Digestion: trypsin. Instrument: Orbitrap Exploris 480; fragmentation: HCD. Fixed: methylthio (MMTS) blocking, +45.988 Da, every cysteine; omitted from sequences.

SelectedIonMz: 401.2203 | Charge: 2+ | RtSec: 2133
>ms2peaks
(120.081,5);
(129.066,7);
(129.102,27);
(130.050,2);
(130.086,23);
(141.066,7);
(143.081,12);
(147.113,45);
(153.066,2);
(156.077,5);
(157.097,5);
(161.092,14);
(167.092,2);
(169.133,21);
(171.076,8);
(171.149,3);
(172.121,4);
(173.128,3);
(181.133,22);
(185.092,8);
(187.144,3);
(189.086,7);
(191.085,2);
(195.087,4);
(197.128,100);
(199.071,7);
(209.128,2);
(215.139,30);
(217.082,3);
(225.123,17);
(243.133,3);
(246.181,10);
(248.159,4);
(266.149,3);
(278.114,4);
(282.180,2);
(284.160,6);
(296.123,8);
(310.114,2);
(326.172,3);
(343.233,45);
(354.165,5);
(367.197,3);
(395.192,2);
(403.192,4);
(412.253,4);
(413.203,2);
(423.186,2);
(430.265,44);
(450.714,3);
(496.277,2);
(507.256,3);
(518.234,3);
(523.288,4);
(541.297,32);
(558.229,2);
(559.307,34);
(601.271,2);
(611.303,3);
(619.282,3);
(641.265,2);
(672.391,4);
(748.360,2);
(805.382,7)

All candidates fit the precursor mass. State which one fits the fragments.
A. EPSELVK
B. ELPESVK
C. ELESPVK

Candidate C: ELESPVK. Count the b and y ions that match: 3 for A, 5 for B and 7 for C.

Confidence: 0.99
Peak assignments:
y1: 147.113
y2: 246.181
y3: 343.233
y4: 430.265
y5: 559.307
y6: 672.391
b2: 243.133
y1-H2O: 129.102
y1-NH3: 130.086
y4-H2O: 412.253
y5-H2O: 541.297
b2-H2O: 225.123
b3-H2O: 354.165
a2: 215.139
internal-SP-CO: 157.097
internal-PV-CO: 169.133
internal-SP: 185.092
internal-ES-CO: 189.086
internal-PV: 197.128
internal-ES-H2O: 199.071
internal-ES: 217.082
internal-SPV-H2O: 266.149
internal-SPV: 284.160
internal-ESPV: 413.203